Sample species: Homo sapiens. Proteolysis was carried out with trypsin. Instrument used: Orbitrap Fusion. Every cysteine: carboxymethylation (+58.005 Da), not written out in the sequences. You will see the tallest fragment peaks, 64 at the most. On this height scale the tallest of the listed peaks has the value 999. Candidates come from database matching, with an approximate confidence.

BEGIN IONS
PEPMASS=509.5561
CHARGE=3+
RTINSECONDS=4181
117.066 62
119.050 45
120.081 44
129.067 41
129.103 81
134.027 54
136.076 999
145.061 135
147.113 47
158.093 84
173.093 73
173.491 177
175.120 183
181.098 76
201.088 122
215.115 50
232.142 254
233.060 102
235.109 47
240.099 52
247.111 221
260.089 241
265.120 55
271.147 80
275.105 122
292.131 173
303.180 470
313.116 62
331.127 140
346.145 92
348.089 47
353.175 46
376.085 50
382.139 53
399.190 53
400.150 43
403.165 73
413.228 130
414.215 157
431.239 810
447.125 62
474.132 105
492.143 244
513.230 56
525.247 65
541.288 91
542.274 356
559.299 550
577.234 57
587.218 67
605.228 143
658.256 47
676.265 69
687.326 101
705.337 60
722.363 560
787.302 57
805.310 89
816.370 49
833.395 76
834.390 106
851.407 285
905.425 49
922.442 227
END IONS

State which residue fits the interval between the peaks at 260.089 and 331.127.
The residue mass of alanine (A) is 71.037, which matches the gap of 71.038.

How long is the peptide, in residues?
14 residues.

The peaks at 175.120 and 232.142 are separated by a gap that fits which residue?
The spacing comes out at 57.022. That corresponds to glycine (G), residue mass 57.021.

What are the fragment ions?
175.12: y1, 232.14: y2, 303.18: y3, 431.24: y4, 559.30: y5, 722.36: y6, 851.41: y7, 922.44: y8, 145.06: b2, 260.09: b3, 331.13: b4, 492.14: b5, 605.23: b6, 676.27: b7, 805.31: b8, 158.09: y1-NH3, 215.12: y2-NH3, 413.23: y4-H2O, 414.22: y4-NH3, 542.27: y5-NH3, 705.34: y6-NH3, 353.18: y6-NH3++, 833.40: y7-H2O, 905.43: y8-NH3, 313.12: b4-H2O, 474.13: b5-H2O, 587.22: b6-H2O, 658.26: b7-H2O, 787.30: b8-H2O, 117.07: a2, 577.23: a6, 129.07: internal AG, 173.09: internal AE-CO, 201.09: internal AE, 233.06: internal AC, 247.11: internal CI-CO, 275.11: internal CI, 292.13: internal YQ, 346.15: internal ACI, 348.09: internal DAC, 136.08: Y immonium

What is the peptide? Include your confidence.
SGDACIAEYQQAGR
Estimated probability: 0.99

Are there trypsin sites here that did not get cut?
Count: 0.

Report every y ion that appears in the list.
y1, y2, y3, y4, y5, y6, y7 and y8.

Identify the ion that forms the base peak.
At m/z 136.076: Y immonium, corresponding to the immonium ion of tyrosine.